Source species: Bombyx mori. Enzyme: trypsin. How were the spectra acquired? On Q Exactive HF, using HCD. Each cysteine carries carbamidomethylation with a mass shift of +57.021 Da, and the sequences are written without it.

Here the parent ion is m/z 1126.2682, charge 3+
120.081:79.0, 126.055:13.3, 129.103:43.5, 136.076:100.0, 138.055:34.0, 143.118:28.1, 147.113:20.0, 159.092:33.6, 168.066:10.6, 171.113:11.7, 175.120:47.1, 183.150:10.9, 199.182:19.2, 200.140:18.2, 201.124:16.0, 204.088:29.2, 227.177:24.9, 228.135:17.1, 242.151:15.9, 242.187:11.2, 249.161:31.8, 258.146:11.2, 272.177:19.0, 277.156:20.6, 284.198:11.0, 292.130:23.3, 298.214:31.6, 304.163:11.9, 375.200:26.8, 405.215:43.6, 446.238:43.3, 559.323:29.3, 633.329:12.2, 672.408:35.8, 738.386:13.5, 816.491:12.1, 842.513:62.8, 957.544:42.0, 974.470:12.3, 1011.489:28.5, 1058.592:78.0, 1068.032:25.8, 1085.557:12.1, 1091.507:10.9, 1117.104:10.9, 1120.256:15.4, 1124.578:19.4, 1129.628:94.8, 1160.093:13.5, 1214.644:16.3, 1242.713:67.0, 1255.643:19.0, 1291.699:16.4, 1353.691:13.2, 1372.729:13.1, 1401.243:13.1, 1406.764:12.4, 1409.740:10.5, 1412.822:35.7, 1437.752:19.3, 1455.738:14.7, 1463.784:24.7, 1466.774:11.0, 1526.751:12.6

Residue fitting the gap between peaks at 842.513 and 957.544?
Delta = 115.031; match: aspartate (D) (residue mass 115.027).

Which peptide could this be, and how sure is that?
LYQVEYAMEAISHAGTSLGILATDGILLAAER (confident)

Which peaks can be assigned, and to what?
m/z 175.120: y1
m/z 304.163: y2
m/z 375.200: y3
m/z 446.238: y4
m/z 559.323: y5
m/z 672.408: y6
m/z 842.513: y8
m/z 957.544: y9
m/z 1058.592: y10
m/z 1129.628: y11
m/z 1242.713: y12
m/z 1412.822: y14
m/z 1372.729: y27²⁺
m/z 277.156: b2
m/z 405.215: b3
m/z 633.329: b5
m/z 1011.489: b19²⁺
m/z 1068.032: b20²⁺
m/z 1124.578: b21²⁺
m/z 1160.093: b22²⁺
m/z 1409.740: b27²⁺
m/z 974.470: b18-NH3²⁺
m/z 249.161: a2
m/z 1120.256: prec-H2O³⁺
m/z 143.118: int(LG-CO)
m/z 171.113: int(LG)
m/z 199.182: int(IL-CO)
m/z 200.140: int(QV-CO)
m/z 201.124: int(IS)
m/z 227.177: int(IL)
m/z 228.135: int(QV)
m/z 258.146: int(SLG)
m/z 284.198: int(LGI)
m/z 292.130: int(YQ)
m/z 298.214: int(ILA)
m/z 136.076: Imm-Y

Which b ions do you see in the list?
b2, b3, b5, b19, b20, b21, b22 and b27.